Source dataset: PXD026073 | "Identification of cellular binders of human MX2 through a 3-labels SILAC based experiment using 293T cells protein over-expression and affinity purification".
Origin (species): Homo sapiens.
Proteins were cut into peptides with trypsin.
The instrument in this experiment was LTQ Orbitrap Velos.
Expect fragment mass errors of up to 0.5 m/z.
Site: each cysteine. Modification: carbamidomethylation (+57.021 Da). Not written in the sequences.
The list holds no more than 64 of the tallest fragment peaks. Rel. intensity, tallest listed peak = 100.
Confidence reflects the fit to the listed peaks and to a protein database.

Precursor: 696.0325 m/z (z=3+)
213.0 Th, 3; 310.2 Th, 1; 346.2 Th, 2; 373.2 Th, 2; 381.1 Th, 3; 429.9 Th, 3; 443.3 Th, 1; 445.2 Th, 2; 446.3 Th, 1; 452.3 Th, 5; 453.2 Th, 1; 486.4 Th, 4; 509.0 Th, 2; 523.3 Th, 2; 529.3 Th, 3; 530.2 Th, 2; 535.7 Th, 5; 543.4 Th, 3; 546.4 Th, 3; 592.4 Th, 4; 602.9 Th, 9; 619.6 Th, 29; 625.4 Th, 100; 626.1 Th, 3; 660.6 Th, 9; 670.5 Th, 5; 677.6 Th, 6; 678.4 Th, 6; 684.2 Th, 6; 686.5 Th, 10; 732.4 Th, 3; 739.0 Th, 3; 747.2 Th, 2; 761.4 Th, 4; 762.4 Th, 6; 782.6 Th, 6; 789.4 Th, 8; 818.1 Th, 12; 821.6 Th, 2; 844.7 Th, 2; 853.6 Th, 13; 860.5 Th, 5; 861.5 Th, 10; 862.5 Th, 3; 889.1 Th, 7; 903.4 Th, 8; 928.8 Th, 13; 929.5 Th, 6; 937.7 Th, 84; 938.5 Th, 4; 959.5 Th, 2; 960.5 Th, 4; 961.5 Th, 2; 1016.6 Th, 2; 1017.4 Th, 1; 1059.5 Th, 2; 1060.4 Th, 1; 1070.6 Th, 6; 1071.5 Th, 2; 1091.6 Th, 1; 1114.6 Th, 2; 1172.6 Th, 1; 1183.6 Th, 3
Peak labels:
  213.0 b2
  310.2 b3
  381.1 b4
  445.2 y4
  452.3 b5
  453.2 b5 M+1
  509.0 y10²⁺
  523.3 b6
  529.3 y5-NH3
  535.7 b11²⁺
  546.4 y5
  625.4 y19³⁺
  670.5 y13²⁺
  732.4 y7
  739.0 y14²⁺
  747.2 b8
  782.6 y15²⁺
  789.4 y8
  818.1 y16²⁺
  821.6 b17²⁺
  853.6 y17²⁺
  889.1 y18²⁺
  903.4 y9
  928.8 y19-H2O²⁺ or y19-NH3²⁺
  937.7 y19²⁺
  1016.6 y10
  1017.4 y10 M+1
  1070.6 b11
  1071.5 b11 M+1
  1183.6 b12
Rank 1: (+26)-ADPAAASHPLLLNGDATVAQK - 85%
Mods: an acetaldehyde adduct on the N-terminus | Precursor error: -4.7 ppm | Protein match: Interferon-induced GTP-binding protein Mx1 (MX1, P20591) | Species: Homo sapiens | Neutral mass: 2085.076 Da